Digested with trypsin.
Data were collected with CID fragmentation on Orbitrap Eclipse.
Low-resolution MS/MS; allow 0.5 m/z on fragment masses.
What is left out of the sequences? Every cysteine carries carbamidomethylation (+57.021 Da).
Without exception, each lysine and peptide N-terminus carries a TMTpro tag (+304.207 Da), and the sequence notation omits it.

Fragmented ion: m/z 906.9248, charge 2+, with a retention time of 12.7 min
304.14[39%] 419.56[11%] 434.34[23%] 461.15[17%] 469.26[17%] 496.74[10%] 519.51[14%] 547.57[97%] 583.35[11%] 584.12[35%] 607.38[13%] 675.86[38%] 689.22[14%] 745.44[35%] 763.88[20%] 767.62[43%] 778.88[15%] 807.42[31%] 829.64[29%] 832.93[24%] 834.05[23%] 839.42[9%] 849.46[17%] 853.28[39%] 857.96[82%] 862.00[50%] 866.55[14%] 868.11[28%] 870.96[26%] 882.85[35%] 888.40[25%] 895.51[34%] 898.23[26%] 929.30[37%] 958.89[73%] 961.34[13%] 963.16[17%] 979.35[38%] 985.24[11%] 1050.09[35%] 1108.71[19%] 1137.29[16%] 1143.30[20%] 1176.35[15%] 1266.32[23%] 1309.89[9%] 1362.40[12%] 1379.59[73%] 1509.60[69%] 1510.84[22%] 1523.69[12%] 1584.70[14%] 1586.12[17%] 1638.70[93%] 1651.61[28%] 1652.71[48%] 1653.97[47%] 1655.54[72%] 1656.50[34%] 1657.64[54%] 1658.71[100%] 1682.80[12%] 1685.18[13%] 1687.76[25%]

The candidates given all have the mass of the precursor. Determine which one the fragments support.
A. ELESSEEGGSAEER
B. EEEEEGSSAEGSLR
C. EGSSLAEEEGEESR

Choose A, ELESSEEGGSAEER. Totals of matched b and y ions: 15 for A, 4 for B and 5 for C.

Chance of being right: 99%
Explained peaks: 304.14 [y2] | 963.16 [y9] | 1050.09 [y10] | 1137.29 [y11] | 1266.32 [y12] | 1379.59 [y13] | 434.34 [b1] | 979.35 [b6] | 1108.71 [b7] | 1509.60 [b12] | 1638.70 [b13] | 745.44 [b4-H2O] | 961.34 [b6-H2O] | 519.51 [a2] | 898.23 [p-H2O²⁺]